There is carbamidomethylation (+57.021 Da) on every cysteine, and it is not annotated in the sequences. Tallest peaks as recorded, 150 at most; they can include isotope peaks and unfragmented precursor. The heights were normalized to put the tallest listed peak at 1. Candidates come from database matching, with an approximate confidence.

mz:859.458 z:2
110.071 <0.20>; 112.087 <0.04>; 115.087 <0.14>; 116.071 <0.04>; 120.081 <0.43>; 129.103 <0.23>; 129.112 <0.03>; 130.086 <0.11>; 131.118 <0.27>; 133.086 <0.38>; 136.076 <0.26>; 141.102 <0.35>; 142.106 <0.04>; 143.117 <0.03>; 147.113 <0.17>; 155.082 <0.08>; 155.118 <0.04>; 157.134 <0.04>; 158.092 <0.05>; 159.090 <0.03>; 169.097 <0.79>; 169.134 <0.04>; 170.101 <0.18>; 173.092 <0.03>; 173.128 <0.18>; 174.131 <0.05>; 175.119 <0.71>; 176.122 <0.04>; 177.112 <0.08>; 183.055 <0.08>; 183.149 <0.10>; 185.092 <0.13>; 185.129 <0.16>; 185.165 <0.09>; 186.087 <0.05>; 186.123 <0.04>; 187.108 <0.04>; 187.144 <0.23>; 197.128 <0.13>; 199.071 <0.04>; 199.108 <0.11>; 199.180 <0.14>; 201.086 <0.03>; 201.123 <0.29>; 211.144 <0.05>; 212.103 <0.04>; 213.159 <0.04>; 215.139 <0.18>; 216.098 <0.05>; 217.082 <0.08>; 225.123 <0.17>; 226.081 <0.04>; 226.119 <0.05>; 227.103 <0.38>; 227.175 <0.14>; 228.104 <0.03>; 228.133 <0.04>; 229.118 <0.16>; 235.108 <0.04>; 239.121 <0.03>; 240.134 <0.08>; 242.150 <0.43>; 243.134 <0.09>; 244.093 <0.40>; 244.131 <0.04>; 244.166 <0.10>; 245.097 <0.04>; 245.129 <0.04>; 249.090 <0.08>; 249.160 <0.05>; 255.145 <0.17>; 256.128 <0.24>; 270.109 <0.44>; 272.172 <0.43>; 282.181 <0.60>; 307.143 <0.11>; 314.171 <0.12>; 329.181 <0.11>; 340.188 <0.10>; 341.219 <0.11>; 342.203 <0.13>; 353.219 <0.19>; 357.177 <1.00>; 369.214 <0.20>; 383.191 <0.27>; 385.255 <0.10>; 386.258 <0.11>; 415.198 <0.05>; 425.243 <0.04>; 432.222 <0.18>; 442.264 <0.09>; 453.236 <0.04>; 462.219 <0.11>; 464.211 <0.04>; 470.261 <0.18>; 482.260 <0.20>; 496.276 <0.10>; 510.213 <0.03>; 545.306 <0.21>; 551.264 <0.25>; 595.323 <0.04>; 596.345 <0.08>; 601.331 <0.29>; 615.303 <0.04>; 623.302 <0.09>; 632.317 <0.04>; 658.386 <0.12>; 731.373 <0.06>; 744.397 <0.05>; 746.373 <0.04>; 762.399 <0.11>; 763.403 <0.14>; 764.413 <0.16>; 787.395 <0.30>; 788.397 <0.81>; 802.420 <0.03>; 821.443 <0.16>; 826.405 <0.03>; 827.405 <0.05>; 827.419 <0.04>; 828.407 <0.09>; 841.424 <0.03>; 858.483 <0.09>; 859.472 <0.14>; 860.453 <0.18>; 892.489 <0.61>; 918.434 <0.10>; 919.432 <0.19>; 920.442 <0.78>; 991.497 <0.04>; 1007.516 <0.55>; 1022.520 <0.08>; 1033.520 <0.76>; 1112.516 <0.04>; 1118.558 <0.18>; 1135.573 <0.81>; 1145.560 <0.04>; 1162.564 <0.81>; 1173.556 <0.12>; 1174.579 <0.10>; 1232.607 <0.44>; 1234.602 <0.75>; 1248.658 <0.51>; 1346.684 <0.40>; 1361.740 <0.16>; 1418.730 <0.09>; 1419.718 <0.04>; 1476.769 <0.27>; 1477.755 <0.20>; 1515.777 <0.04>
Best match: IQDLLQDAYLLQER - very high, 99%
Modifications: none; Chemical formula: C76H124N20O25; Intensity explained: 26%; Backbone bonds with an ion: 10 of 13; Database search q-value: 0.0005; Neutral mass: 1716.901 Da; Peptide ends: one end was not made by the enzyme
Assignments:
112.087 imm R-NH3
136.076 imm Y
158.092 y1-NH3
175.119 y1
176.122 y1 13C
225.123 b2-NH3
242.150 b2
329.181 a3
342.203 int(DLL)
357.177 b3
415.198 y3-NH3
432.222 y3
442.264 a4
453.236 b4-NH3
470.261 b4
545.306 y4
658.386 y5
892.489 y7
1007.516 y8
1118.558 y9-NH3
1135.573 y9
1248.658 y10
1361.740 y11
1476.769 y12

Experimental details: Organisms in this study: Spodoptera frugiperda and Trichoplusia ni. Conditions of this sample: strain: Sf21; material: cells; extract: tryptic peptides, high pH reversed-phase prefractionated; method: MaxQuant Andromeda peak list, HCD FTMS. The proteins had been digested by trypsin. Peaks come from MaxQuant's processed lists, in which most multiply charged fragments are given as 1+.